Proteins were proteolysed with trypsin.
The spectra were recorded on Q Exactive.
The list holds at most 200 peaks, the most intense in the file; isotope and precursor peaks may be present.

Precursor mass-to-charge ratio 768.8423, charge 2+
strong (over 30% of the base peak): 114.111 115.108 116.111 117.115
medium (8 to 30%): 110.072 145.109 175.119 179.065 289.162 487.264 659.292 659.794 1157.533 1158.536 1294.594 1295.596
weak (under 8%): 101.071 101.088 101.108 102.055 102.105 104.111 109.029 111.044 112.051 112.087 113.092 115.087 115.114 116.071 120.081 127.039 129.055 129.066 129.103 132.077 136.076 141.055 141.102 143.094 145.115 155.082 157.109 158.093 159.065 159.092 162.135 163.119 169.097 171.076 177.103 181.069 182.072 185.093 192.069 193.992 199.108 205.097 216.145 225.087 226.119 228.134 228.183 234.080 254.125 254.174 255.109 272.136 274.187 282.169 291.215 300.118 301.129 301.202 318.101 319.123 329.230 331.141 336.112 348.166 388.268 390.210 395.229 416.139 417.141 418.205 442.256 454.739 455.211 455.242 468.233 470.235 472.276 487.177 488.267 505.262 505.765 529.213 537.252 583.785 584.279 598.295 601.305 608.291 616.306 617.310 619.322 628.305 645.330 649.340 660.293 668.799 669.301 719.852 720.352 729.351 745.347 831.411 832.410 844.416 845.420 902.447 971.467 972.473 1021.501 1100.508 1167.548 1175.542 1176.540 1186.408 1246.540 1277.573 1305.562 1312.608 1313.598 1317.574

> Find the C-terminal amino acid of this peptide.
Arginine, i.e. R.

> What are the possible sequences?
  [iTRAQ4plex]-HGES[Phospho]AWNLENR (prob. 99%)

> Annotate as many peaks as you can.
102.06	imm(E)
110.07	imm(H)
112.09	imm(R-NH3)
113.09	imm(R-NH3) M+1
114.11	tag reporter
115.11	tag reporter
115.11	tag reporter
116.11	tag reporter
117.12	tag reporter
145.11	whole tag
157.11	y1-H2O
158.09	y1-NH3
159.09	imm(W)
175.12	y1
254.17	a1
272.14	y2-NH3
282.17	b1
289.16	y2
418.21	y3
468.23	b3
537.25	b4-H3PO4
608.29	b5-H3PO4
628.31	y5-NH3
645.33	y5
719.85	precursor-H3PO4++
831.41	y6
832.41	y6 M+1
902.45	y7
971.47	y8-H3PO4
972.47	y8-H3PO4 M+1
1021.50	b8-H3PO4
1100.51	y9-H3PO4
1157.53	y10-H3PO4
1158.54	y10-H3PO4 M+1

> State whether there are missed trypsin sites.
Zero.

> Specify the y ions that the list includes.
y1, y2, y3, y5, y6 and y7.